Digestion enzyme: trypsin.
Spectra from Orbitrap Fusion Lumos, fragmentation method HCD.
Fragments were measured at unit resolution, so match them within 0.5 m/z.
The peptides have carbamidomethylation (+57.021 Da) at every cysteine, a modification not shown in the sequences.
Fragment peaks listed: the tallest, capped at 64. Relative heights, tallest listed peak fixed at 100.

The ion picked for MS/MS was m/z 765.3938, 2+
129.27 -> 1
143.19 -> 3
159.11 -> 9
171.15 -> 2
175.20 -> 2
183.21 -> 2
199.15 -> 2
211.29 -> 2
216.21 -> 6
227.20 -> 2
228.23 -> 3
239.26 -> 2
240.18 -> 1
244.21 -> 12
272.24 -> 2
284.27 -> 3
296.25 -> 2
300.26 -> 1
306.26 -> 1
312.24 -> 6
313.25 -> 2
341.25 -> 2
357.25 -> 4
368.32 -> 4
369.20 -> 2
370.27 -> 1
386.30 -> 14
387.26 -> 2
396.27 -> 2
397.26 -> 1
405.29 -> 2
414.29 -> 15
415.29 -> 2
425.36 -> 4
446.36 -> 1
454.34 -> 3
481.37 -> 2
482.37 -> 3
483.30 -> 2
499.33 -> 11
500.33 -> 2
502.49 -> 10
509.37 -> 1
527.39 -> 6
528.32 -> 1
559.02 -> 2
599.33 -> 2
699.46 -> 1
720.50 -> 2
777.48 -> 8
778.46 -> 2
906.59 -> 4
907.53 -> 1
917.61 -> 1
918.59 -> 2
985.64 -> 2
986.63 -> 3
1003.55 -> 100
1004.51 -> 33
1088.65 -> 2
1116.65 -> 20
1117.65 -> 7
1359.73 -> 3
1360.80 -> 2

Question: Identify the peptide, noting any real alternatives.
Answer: GIGWLPEGSVEVMR (prob. 99%)

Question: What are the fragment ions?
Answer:
143.19  a(2)
159.11  imm W
171.15  b(2)
175.20  y(1)
228.23  b(3)
306.26  y(2)
386.30  a(4)
405.29  y(3)
414.29  b(4)
415.29  b(4)+i
499.33  a(5)
502.49  y(9)(2+)
509.37  b(5)-H2O
527.39  b(5)
528.32  b(5)+i
559.02  y(10)(2+)
720.50  y(6)
777.48  y(7)
778.46  y(7)+i
906.59  y(8)
907.53  y(8)+i
985.64  y(9)-H2O
986.63  y(9)-NH3
1003.55  y(9)
1004.51  y(9)+i
1116.65  y(10)
1117.65  y(10)+i
1359.73  y(12)
1360.80  y(12)+i

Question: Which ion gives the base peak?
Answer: m/z 1003.55 is labelled y(9), which refers to the last 9 residues (PEGSVEVMR), charge 1+.

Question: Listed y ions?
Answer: y1, y2, y3, y6, y7, y8, y9, y10 and y12.

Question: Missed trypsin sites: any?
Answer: Count: 0.